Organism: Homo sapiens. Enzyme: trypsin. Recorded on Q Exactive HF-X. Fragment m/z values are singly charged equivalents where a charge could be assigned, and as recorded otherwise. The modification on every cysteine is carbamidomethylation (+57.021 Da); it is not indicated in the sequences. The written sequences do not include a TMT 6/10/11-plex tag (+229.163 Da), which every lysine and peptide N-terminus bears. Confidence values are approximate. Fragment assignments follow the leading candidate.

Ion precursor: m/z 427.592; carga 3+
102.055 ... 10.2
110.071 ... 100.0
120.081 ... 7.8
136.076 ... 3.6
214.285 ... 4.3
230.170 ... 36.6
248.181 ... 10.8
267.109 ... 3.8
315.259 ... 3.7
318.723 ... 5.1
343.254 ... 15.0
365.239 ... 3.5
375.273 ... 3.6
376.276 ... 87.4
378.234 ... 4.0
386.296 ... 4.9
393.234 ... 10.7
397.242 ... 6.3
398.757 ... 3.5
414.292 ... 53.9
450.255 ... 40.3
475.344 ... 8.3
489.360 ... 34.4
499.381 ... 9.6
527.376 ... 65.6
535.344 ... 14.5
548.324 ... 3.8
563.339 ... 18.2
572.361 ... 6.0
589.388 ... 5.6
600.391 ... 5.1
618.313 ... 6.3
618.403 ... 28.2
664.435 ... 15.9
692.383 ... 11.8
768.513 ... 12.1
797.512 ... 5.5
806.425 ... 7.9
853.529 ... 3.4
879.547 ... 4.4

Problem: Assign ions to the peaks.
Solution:
376.28  y1
475.34  y2
589.39  y3
393.23  b1
450.26  b2
563.34  b3
692.38  b4
806.43  b5
572.36  y3-NH3
365.24  a1
535.34  a3
102.06  imm(E)
136.08  imm(Y)
230.17  tag ion

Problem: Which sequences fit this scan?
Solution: YGIENVK (0.99)